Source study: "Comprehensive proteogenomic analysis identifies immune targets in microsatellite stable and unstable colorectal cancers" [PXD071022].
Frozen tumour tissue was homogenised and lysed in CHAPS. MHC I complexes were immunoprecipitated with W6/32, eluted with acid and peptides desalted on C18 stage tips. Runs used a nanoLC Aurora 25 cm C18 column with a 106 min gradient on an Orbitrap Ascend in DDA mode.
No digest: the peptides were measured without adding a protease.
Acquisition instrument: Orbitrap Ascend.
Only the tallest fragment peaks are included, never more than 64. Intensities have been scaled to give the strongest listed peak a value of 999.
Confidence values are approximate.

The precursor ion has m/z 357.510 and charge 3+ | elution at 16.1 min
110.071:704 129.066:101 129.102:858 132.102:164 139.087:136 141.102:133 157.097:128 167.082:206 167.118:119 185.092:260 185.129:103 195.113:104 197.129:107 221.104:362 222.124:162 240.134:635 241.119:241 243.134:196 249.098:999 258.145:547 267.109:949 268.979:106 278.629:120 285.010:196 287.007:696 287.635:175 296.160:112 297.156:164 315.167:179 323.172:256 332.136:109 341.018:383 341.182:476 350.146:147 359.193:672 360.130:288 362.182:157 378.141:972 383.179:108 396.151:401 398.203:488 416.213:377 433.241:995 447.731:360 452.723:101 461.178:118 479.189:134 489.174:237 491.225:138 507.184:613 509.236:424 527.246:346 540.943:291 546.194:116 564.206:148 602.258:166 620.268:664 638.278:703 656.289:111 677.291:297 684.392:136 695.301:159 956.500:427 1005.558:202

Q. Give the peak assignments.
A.
| m/z | ion |
|---|---|
| 132.102 | y1 |
| 398.203 | y3 |
| 527.246 | y4 |
| 258.145 | b2 |
| 359.193 | b3 |
| 416.213 | b4 |
| 243.134 | y2-18 |
| 509.236 | y4-18 |
| 638.278 | y5-17 |
| 695.301 | y6-17 |
| 240.134 | b2-18 |
| 241.119 | b2-17 |
| 341.182 | b3-18 |
| 656.289 | b6-17 |
| 378.141 | EHE-18 internal |
| 396.151 | EHE internal |
| 110.071 | imm(H) |

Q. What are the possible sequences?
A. KETGQEHEL
Estimated confidence: firm

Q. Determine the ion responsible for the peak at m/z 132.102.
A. For m/z 132.102, the assignment is y1: the last residue (L), charge 1+.

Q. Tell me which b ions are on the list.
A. b2, b3 and b4.

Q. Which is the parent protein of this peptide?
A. Eukaryotic peptide chain release factor subunit 1 (ETF1, P62495), residues 360 to 368.